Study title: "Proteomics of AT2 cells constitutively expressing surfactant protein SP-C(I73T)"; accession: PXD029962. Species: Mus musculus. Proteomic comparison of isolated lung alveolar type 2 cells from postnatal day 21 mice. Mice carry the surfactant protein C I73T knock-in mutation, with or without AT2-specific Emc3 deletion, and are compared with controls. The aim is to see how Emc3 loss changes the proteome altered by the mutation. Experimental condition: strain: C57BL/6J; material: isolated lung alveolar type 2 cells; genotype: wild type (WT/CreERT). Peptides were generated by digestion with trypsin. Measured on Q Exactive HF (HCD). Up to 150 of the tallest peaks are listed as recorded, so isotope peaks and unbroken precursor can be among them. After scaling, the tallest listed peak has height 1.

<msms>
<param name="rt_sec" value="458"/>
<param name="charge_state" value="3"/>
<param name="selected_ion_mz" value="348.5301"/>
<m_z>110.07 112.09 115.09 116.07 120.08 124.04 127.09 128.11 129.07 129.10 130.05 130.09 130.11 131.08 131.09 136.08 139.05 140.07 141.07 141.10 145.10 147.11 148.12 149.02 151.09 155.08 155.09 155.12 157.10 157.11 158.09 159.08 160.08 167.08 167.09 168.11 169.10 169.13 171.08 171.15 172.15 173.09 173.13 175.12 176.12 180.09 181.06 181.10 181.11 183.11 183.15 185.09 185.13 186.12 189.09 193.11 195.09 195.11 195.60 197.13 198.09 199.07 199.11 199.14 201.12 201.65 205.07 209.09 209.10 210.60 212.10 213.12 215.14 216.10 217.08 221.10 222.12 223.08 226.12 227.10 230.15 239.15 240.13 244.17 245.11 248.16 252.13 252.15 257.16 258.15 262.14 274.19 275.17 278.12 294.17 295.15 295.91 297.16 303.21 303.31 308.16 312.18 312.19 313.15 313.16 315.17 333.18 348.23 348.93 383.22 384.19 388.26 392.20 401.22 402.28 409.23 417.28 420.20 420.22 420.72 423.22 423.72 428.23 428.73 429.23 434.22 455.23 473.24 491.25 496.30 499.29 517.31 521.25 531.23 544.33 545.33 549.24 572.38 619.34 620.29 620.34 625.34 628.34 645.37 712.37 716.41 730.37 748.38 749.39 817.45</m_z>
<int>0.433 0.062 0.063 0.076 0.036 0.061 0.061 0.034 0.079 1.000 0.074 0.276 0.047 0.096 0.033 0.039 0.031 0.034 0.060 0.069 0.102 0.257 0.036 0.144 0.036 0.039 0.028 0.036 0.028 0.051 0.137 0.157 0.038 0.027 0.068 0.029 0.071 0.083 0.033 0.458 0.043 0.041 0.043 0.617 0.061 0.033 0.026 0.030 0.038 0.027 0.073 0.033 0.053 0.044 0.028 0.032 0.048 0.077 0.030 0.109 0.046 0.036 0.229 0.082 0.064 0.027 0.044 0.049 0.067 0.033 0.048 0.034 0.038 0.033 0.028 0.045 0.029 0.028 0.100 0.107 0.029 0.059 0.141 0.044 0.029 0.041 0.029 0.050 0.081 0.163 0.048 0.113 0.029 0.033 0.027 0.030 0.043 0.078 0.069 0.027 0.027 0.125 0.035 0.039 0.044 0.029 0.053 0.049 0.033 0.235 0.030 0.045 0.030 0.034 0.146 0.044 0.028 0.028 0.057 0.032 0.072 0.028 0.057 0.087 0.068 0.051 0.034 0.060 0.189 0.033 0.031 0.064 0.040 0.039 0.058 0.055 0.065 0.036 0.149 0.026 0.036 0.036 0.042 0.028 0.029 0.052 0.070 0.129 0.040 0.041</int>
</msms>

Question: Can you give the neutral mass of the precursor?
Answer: 1042.568 Da, from (m/z − 1.00728) × 3.

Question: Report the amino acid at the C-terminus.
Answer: K = lysine.

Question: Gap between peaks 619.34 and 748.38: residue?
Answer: Measured gap 129.04 versus residue mass 129.04: a match to glutamate (E).

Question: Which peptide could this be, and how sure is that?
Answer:
- VVPEKGTADK (prob. 0.99)

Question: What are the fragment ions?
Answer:
y1	147.11
y2	262.14
y3	333.18
y3^2+	167.09
y4	434.22
y5	491.25
y6	619.34
y7	748.38
y8^2+	423.22
b2	199.14
y1-H2O	129.10
y1-NH3	130.09
y2-NH3	245.11
y3-H2O	315.17
y4-NH3^2+	209.10
y5-H2O	473.24
y7-H2O	730.37
a2	171.15
y1-H2O M+1	130.11
y1-NH3 M+1	131.09
y1 M+1	148.12
a2 M+1	172.15
y8^2+ M+1	423.72
y6 M+1	620.34
y7 M+1	749.39

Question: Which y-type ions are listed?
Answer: y1, y2, y3, y4, y5, y6, y7 and y8.